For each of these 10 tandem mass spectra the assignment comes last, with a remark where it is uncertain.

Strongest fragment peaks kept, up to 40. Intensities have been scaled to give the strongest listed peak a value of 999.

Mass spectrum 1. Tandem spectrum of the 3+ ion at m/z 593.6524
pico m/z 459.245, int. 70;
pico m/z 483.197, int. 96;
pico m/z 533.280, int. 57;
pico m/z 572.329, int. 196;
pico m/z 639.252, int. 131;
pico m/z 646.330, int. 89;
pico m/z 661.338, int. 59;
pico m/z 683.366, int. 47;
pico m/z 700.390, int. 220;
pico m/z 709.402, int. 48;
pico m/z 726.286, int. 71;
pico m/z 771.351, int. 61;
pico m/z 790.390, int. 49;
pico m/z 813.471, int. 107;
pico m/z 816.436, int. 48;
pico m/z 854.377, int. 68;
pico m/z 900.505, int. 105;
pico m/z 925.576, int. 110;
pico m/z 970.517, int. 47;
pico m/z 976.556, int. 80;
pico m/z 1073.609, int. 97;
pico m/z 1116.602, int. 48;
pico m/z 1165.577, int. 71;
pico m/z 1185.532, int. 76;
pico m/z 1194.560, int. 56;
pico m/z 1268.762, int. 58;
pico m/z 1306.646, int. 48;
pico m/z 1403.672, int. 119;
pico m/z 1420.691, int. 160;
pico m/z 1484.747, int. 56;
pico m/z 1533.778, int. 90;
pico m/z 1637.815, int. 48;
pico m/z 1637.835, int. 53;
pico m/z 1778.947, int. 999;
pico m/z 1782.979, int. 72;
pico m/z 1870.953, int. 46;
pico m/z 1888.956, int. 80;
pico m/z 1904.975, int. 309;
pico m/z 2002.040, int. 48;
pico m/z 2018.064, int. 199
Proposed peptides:
1. FD(-h2o)EHQSKPEILNLVK: moderate, 65%
2. FDE(-h2o)HQSKPEILNLVK: very low, 25%
3. other: very low, 10%
Neutral mass: 1777.935 Da
Annotated peaks, assuming the first:
925.576  y8+
1268.762  y11+
816.436  y14++
639.252  b5+
726.286  b6+
854.377  b7+
1306.646  b11+
1420.691  b12+
1533.778  b13+
1403.672  b12-NH3+
1778.947  parent+

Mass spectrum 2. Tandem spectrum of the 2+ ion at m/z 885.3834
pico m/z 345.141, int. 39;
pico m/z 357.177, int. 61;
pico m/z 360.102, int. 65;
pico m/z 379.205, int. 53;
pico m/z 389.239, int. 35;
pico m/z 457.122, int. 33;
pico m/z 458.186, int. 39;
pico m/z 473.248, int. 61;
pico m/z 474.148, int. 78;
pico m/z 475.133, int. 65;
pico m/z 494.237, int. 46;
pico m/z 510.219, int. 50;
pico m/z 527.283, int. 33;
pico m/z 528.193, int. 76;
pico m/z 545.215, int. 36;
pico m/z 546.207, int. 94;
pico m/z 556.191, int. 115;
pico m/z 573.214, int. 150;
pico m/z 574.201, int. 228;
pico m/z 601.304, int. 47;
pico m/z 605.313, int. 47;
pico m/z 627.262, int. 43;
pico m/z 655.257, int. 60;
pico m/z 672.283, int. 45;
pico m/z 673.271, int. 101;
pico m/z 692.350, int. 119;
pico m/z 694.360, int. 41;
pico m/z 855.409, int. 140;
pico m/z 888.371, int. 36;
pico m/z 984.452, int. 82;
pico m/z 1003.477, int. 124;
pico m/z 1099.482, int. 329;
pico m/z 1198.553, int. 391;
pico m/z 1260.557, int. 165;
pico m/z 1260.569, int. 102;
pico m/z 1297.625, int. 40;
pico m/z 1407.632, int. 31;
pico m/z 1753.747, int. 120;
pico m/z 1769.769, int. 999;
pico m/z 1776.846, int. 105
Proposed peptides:
1. STSSFPC(cam)PAGHFN(deam)GFR: low, 40%
2. other: low, 60%
Neutral mass: 1768.752 Da
Annotated peaks:
379.205  y3+
494.237  y4+
1003.477  y9+
1260.557  y11+
1407.632  y12+
510.219  b5+
345.141  b4-H2O+
1769.769  parent+

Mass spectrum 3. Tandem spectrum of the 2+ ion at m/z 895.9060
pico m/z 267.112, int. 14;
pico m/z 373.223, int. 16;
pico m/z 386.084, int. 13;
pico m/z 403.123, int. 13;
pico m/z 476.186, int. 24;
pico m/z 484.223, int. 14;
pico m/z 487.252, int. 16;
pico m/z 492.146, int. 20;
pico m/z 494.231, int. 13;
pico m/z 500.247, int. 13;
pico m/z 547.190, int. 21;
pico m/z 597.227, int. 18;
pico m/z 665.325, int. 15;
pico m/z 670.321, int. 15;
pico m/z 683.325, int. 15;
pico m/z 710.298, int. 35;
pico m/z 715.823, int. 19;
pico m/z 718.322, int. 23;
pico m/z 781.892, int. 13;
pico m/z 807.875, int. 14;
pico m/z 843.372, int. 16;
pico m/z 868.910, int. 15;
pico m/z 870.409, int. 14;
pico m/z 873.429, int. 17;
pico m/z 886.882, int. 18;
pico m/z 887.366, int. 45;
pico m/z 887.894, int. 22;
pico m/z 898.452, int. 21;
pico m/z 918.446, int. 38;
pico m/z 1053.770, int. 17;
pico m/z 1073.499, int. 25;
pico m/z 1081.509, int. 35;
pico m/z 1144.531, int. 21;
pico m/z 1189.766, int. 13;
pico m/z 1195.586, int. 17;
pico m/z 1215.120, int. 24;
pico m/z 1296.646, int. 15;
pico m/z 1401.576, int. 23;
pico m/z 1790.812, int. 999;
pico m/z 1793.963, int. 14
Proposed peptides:
1. HESENLYSIAC(cam)DKPQ: very high, 99%
Elemental formula: C75H115N21O28S; Neutral mass: 1789.797 Da
Annotated peaks:
487.252  y4+
718.322  y6+
918.446  y8+
1081.509  y9+
267.112  b2+
597.227  b5+
710.298  b6+
1073.499  b9+
1144.531  b10+
1401.576  b12-H2O+
886.882  parent-H2O++
1790.812  parent+

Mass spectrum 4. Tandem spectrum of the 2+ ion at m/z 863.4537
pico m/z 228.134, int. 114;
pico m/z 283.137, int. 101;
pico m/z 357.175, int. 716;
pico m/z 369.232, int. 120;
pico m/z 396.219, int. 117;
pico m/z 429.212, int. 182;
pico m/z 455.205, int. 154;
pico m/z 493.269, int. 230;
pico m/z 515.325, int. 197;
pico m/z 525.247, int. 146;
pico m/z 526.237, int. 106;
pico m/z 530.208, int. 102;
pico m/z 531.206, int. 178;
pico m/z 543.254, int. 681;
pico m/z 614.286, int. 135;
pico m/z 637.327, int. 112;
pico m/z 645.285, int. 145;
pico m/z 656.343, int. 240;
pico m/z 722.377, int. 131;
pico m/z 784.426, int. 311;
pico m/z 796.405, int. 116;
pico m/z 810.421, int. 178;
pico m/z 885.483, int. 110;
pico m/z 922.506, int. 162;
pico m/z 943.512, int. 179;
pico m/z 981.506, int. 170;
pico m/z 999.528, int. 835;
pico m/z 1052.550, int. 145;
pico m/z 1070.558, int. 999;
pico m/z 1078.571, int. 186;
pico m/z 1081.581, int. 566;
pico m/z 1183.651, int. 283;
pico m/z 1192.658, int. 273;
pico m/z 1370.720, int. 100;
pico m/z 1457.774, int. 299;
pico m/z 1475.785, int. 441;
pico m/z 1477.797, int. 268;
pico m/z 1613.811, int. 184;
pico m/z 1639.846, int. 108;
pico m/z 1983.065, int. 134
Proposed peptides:
1. NLEWIAGGTWT(-h2o)PSALK: moderate, 80%
2. NLEWIAGGT(-h2o)WTPSALK: very low, 5%
3. other: very low, 15%
Neutral mass: 1724.893 Da
Annotated peaks, assuming the first:
515.325  y5+
784.426  y7+
885.483  y8+
999.528  y10+
1070.558  y11+
1183.651  y12+
228.134  b2+
357.175  b3+
543.254  b4+
656.343  b5+
981.506  y10-H2O+
1052.550  y11-H2O+
525.247  b4-H2O+
526.237  b4-NH3+
429.212  internal LEW

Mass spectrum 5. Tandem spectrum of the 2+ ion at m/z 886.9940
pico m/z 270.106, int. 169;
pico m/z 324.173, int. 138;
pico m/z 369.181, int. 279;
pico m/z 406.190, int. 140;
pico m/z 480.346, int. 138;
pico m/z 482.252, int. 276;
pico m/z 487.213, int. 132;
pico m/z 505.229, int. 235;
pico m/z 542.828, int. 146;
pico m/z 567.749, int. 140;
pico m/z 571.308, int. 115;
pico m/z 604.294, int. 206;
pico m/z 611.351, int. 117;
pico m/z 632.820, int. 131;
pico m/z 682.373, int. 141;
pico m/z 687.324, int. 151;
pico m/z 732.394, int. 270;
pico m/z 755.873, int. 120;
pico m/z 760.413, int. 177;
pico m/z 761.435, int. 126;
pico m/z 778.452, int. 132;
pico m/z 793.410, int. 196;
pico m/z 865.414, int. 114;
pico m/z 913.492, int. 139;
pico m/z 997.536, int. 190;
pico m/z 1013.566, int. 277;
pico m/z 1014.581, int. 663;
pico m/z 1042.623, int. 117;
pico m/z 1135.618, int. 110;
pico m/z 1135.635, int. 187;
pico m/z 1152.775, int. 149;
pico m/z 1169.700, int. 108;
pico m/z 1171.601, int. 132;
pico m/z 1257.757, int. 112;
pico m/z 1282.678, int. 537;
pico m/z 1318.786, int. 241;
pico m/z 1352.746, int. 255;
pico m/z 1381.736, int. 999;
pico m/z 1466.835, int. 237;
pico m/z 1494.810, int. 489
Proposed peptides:
1. LDVEFKPLAPDGVLLF: high, 85%
2. other: very low, 15%
Elemental formula: C86H133N17O23; Neutral mass: 1771.973 Da
Annotated peaks:
760.413  y7+
1169.700  y11+
604.294  b5+
732.394  b6+
1013.566  b9+
1282.678  b12+
1381.736  b13+
1494.810  b14+
632.820  b12-H2O++
682.373  b13-H2O++
270.106  internal PDG

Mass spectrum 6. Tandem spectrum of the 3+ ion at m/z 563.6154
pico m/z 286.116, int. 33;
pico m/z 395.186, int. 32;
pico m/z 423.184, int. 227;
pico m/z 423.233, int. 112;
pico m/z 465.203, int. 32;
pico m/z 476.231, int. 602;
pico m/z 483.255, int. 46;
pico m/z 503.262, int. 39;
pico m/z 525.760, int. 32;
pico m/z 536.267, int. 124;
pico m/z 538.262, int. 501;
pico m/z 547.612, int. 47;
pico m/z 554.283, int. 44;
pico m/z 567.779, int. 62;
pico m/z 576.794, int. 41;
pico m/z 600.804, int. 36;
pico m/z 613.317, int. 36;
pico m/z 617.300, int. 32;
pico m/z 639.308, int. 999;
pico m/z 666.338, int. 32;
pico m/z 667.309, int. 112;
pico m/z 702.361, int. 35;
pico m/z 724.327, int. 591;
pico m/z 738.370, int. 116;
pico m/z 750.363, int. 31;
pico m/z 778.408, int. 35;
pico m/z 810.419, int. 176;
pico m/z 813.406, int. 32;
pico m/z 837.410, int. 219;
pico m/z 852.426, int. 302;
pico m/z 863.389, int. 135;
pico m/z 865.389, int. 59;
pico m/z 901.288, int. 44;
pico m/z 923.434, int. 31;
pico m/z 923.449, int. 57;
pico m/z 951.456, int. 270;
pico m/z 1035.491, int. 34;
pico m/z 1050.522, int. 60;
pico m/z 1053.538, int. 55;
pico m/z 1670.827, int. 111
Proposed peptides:
1. (+26)-VC(cam)HLMGINVTDFTR: high, 85%
2. other: very low, 15%
Neutral mass: 1687.824 Da
Annotated peaks:
423.233  y3+
538.262  y4+
639.308  y5+
738.370  y6+
852.426  y7+
483.255  y8++
702.361  y12++
423.184  b3+
536.267  b4+
667.309  b5+
724.327  b6+
837.410  b7+
951.456  b8+
476.231  b8++
1050.522  b9+
525.760  b9++
503.262  y9-NH3++
567.779  b10-NH3++
395.186  a3+

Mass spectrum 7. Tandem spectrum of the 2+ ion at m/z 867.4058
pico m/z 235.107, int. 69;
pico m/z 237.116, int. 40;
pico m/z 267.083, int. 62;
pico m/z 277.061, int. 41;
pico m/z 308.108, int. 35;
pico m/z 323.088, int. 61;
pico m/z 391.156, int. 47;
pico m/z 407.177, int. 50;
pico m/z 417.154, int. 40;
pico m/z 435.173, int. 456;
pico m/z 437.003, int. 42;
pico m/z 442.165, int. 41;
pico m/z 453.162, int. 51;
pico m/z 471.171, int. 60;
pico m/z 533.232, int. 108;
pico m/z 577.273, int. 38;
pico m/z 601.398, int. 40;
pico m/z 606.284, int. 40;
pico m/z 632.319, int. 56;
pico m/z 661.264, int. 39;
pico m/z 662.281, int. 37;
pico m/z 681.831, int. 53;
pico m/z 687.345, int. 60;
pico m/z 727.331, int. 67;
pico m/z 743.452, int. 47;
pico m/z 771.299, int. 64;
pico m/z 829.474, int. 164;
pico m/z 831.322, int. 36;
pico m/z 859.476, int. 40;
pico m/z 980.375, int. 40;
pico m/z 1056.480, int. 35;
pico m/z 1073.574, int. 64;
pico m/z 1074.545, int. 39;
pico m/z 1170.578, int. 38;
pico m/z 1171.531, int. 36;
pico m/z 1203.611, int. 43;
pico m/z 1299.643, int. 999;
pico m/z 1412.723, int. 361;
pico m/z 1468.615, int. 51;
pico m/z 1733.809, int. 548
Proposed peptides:
1. C(cys)VLPEEDSGELAKPK: low, 40%
2. other: low, 60%
Neutral mass: 1732.797 Da
Annotated peaks:
829.474  y8+
1299.643  y12+
1412.723  y13+
435.173  b3+
661.264  b5+
407.177  a3+
1733.809  parent+
471.171  internal PEED

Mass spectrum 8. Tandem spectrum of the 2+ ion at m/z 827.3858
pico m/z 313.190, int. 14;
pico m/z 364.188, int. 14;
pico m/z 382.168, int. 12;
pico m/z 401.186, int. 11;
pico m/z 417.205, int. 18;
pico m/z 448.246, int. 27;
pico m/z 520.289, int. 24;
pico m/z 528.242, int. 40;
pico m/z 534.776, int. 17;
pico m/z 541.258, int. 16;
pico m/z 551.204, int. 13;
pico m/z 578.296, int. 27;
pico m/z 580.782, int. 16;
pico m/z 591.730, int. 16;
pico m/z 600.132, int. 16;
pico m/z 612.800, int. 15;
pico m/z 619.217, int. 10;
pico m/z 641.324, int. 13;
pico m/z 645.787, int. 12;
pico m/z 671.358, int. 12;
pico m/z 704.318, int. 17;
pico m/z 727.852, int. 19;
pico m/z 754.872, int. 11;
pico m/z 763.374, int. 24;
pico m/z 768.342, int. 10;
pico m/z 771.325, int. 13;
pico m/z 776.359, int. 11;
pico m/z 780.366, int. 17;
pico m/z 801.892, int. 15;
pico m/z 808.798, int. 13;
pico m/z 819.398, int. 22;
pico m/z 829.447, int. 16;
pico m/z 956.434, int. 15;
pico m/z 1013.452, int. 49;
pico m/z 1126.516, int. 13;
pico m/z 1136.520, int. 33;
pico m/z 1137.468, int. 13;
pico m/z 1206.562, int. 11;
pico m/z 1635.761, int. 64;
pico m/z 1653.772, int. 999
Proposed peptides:
1. EAQQALGSAAADATEAK plus a sodium ion in place of a proton (+21.982 Da), site not determined: low, 40%
2. other: low, 60%
Neutral mass: 1652.757 Da
Annotated peaks:
448.246  y4+
956.434  y10+
1013.452  y11+
1126.516  y12+
528.242  b5+
641.324  b6+
768.342  b8-NH3+
1653.772  parent+

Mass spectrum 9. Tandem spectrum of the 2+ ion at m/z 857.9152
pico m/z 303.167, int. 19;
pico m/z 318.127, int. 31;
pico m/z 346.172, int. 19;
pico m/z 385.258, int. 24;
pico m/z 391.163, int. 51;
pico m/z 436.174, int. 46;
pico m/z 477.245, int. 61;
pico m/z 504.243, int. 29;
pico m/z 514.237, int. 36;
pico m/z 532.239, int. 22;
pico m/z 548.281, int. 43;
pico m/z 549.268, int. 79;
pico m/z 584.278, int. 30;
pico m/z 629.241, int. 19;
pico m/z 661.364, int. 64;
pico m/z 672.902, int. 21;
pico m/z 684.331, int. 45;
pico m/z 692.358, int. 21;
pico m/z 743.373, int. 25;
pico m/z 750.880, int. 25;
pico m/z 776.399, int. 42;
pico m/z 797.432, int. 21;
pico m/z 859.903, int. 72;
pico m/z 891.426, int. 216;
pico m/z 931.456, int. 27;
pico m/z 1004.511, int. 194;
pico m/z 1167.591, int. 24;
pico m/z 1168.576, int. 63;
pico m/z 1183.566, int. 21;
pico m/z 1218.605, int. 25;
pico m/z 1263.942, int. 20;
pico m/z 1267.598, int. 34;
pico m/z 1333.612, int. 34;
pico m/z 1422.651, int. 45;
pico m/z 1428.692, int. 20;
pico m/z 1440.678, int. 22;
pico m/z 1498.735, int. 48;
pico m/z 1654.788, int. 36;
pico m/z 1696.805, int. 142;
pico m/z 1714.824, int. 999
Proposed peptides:
1. SETITEEELVGLMNK plus a sodium ion in place of a proton (+21.982 Da), site not determined: low, 40%
2. other: low, 60%
Neutral mass: 1713.816 Da
Annotated peaks:
661.364  y6+
1183.566  y10+
1498.735  y13+
318.127  b3+
1267.598  y11-NH3+
1714.824  parent+

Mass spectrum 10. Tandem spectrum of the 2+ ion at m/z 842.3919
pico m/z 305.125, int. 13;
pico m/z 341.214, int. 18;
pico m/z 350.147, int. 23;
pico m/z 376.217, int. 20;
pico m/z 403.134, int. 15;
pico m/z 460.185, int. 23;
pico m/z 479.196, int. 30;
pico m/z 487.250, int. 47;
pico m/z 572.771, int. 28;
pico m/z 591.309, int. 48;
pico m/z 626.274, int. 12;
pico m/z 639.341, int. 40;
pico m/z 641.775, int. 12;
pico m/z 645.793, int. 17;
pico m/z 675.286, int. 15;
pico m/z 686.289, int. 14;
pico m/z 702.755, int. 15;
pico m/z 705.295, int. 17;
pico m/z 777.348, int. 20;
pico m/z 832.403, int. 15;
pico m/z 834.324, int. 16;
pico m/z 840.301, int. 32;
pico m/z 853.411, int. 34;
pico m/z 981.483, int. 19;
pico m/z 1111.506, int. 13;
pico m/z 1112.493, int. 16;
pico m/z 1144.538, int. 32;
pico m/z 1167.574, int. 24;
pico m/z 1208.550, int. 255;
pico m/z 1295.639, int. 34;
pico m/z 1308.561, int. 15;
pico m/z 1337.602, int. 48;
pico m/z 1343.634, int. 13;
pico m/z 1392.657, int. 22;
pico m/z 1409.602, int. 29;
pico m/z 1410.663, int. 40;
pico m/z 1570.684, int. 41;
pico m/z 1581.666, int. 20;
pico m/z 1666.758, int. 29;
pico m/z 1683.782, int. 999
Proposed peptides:
1. IC(cam)DQWDNLGALTQK plus a sodium ion in place of a proton (+21.982 Da), site not determined: low, 40%
2. other: low, 60%
Neutral mass: 1682.769 Da
Annotated peaks:
376.217  y3+
981.483  y9+
1167.574  y10+
1295.639  y11+
1410.663  y12+
1570.684  y13+
840.301  b6+
1308.561  b11+
1409.602  b12+
1392.657  y12-H2O+
777.348  y13-NH3++
1683.782  parent+

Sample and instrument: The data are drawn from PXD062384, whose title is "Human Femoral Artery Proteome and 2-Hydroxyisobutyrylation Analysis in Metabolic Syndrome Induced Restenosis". The sample was sourced from Homo sapiens. The study examines how metabolic syndrome relates to restenosis after stenting in peripheral arterial disease, profiling the proteome and lysine 2-hydroxyisobutyrylation (Khib) in human femoral artery tissue. Whole-proteome and Khib-modified peptide analyses were performed on restenotic vessels from patients with and without metabolic syndrome. Tissue ground in liquid nitrogen, lysed in Triton X-100 buffer with protease inhibitors, acetone precipitated, trypsin digested, reduced and alkylated, desalted on Strata X SPE; Khib peptide enrichment for the modification analysis; timsTOF Pro LC-MS/MS. Digestion of the proteins employed trypsin. Acquisition instrument: timsTOF Pro. These are deconvoluted peaks, so an ion of higher charge, the precursor included, can appear at its 1+ m/z.